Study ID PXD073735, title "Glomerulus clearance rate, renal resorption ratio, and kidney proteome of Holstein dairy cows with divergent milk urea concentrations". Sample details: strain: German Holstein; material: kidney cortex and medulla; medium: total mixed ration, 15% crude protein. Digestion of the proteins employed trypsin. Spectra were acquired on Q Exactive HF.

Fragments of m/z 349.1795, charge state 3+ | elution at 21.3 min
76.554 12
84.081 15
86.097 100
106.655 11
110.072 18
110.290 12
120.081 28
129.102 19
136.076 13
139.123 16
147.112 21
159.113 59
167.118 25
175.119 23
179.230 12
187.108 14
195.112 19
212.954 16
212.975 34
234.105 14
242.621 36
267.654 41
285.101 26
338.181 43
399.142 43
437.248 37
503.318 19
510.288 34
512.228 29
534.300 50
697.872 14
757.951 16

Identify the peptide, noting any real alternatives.
M[Oxidation]HNIPVYR
Estimated confidence: secure

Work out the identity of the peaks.
ion	m/z
imm L/I	86.097
imm H	110.072
imm Y	136.076
y1	175.119
y4^2	267.654
b2	285.101
y2	338.181
b3	399.142
y3	437.248
b4	512.228
y4	534.300

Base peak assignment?
At m/z 86.097 the ion is imm L/I, which denotes the immonium ion of leucine or isoleucine.

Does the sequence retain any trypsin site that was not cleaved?
No site was missed.

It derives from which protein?
Large ribosomal subunit protein mL49 (MRPL49, Q5EA71), residues 91 to 98.